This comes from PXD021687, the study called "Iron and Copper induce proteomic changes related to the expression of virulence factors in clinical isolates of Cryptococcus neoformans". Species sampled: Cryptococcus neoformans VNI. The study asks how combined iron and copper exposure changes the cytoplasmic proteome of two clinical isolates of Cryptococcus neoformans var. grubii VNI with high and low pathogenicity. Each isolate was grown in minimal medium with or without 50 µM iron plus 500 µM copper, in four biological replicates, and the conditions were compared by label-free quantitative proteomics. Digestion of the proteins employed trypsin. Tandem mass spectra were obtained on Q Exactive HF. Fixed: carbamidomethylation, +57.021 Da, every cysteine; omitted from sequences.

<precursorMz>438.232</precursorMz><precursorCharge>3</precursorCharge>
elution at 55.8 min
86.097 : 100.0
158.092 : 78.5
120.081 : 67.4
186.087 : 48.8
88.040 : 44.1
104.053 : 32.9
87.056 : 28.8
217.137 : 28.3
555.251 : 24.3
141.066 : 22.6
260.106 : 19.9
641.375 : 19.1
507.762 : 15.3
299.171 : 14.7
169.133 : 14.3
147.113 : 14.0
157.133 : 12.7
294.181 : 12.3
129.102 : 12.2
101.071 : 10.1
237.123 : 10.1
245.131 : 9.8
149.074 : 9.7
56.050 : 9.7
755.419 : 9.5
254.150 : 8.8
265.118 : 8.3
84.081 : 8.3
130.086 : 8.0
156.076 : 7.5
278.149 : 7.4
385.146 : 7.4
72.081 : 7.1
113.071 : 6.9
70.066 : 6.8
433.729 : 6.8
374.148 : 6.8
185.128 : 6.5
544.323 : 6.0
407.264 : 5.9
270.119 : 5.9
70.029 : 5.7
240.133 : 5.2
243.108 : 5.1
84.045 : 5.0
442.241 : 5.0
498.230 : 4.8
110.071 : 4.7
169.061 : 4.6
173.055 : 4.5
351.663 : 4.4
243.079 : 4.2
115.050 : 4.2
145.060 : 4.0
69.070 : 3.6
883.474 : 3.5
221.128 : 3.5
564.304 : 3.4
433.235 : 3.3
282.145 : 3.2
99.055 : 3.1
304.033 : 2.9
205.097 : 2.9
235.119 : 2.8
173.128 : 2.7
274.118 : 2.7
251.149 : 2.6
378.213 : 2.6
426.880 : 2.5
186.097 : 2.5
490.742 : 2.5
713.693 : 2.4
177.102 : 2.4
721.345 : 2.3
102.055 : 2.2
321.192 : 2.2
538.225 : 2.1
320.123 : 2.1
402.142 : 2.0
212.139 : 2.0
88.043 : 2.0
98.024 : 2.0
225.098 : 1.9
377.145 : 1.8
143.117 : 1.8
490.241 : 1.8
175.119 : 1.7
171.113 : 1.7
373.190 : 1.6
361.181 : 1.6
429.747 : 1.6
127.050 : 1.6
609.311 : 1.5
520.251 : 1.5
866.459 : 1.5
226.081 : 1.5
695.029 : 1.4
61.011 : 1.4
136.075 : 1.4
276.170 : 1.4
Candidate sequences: {"NAIMQNPHLFK": "firm, 99%"}
Theoretical neutral mass: 1311.6758 Da | Explained intensity: 67% | Bond coverage: 9 of 10 | Taxon: Cryptococcus neoformans | Measured neutral mass: 1311.674 Da | Stretches of unproven order: N1-A2
Ions assigned: 86.097 [immonium L/I] | 158.092 [a2] | 120.081 [immonium F] | 186.087 [b2] | 104.053 [immonium M] | 87.056 [a1] | 217.137 [internal IM-CO] | 260.106 [internal MQ] | 641.375 [y5] | 507.762 [y8++] | 299.171 [b3] | 147.113 [y1] | 157.133 [internal AI-CO] | 294.181 [y2] | 129.102 [y1-H2O] | 101.071 [immonium Q] | 245.131 [internal IM] | 755.419 [y6] | 84.081 [immonium K-NH3] | 130.086 [y1-NH3] | 70.066 [immonium P] | 433.729 [y7-NH3++] | 374.148 [internal MQN] | 185.128 [internal AI] | 544.323 [y4] | 407.264 [y3] | 243.108 [internal QN] | 84.045 [immonium Q-NH3] | 442.241 [y7++] | 110.071 [immonium H] | 169.061 [b2-NH3] | 883.474 [y7] | 564.304 [y9++] | 282.145 [b3-NH3] | 235.119 [internal PH] | 251.149 [internal HL] | 378.213 [y6++] | 321.192 [y5++] | 373.190 [internal IMQ] | 276.170 [y2-H2O]